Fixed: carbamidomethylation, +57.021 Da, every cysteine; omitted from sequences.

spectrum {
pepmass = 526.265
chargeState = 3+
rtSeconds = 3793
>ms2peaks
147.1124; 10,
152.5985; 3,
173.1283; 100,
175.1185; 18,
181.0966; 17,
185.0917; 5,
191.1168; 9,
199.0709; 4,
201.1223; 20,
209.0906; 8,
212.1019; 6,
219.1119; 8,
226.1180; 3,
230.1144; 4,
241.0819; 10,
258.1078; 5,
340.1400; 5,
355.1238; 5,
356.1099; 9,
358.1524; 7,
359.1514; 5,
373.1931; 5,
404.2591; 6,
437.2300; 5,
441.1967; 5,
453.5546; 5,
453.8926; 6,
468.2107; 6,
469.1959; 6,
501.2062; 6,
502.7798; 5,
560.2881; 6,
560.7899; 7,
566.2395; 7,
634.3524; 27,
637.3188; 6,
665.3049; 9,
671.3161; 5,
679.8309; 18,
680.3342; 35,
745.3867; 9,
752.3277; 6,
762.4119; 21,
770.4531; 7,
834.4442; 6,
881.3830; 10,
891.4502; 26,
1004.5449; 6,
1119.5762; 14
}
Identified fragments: 173.13 a2, 680.33 y11-NH3²⁺, 634.35 y5, 891.45 y7, 762.41 y6, 201.12 b2, 175.12 y1, 679.83 y11-H2O²⁺, 1119.58 y9, 745.39 y12²⁺, 560.79 y9²⁺ iso1, 1004.54 y8, 560.29 y9²⁺, 404.26 y3, 212.10 int(QT-H2O), 441.20 b4-NH3, 373.19 y6-NH3²⁺, 502.78 y8²⁺, 437.23 y7-H2O²⁺, 258.11 int(QE), 230.11 int(QT)
Match: SIQEDLEQTETKR
How sure: very strong, 99%
Matched intensity: 64%; Backbone bonds with an ion: 9 of 12; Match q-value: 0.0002; Residues whose order the peaks leave open: Q3-E4, T9-E10, T11-K12

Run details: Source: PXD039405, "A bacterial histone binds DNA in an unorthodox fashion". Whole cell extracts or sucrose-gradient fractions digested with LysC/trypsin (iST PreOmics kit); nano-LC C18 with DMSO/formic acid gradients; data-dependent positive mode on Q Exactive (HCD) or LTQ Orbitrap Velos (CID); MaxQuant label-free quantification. Conditions of this sample: organism: Bdellovibrio bacteriovorus; material: cells; extract: whole cell extract; method: Q Exactive, HCD, 120 min gradient. Digestion was done with trypsin. The method of fragmentation was HCD.